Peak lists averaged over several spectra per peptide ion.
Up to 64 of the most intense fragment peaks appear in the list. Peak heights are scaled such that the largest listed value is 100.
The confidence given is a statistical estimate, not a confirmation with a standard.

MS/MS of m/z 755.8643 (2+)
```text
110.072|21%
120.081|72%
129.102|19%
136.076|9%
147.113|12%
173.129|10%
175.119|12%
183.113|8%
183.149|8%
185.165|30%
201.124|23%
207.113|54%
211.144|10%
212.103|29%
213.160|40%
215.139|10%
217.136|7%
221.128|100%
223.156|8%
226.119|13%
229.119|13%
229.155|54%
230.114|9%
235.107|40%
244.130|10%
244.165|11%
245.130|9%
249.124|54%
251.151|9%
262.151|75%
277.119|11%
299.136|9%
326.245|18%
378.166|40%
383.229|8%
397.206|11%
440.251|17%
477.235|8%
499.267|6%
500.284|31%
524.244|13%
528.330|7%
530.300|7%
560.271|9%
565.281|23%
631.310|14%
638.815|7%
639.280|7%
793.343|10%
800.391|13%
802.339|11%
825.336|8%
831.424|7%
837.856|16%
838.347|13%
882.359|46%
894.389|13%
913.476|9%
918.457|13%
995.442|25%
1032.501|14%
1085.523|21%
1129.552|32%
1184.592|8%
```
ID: SFFPNSSIAYSYK
Estimated confidence: very high
PTMs: none | Elemental formula: C72H99N15O21 | Monoisotopic mass: 1509.7140 Da | Share of listed intensity explained: 27% | Residues the ladder does not order: S1-F2, S7-I8, S11-Y12
Labelled peaks:
```text
110.072|21% ?
120.081|72% Imm-F
129.102|19% y1-18
136.076|9% Imm-Y
147.113|12% y1
173.129|10% ?
175.119|12% ?
183.113|8% ?
183.149|8% ?
185.165|30% ?
201.124|23% ?
207.113|54% a2
211.144|10% ?
212.103|29% ?
213.160|40% ?
215.139|10% ?
217.136|7% ?
221.128|100% ?
223.156|8% ?
226.119|13% ?
229.119|13% ?
229.155|54% ?
230.114|9% ?
235.107|40% b2
244.130|10% ?
244.165|11% ?
245.130|9% ?
249.124|54% ?
251.151|9% ?
262.151|75% ?
277.119|11% ?
299.136|9% PNS internal
326.245|18% ?
378.166|40% ?
383.229|8% ?
397.206|11% y3
440.251|17% ?
477.235|8% ?
499.267|6% ?
500.284|31% ?
524.244|13% ?
528.330|7% ?
530.300|7% ?
560.271|9% y4
565.281|23% y10(2+)
631.310|14% y5
638.815|7% y11(2+)
639.280|7% ?
793.343|10% ?
800.391|13% ?
802.339|11% ?
825.336|8% ?
831.424|7% y7
837.856|16% ?
838.347|13% ?
882.359|46% ?
894.389|13% ?
913.476|9% ?
918.457|13% y8
995.442|25% ?
1032.501|14% y9
1085.523|21% ?
1129.552|32% y10
1184.592|8% ?
```

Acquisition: Organism: Escherichia coli. Fragmented using HCD.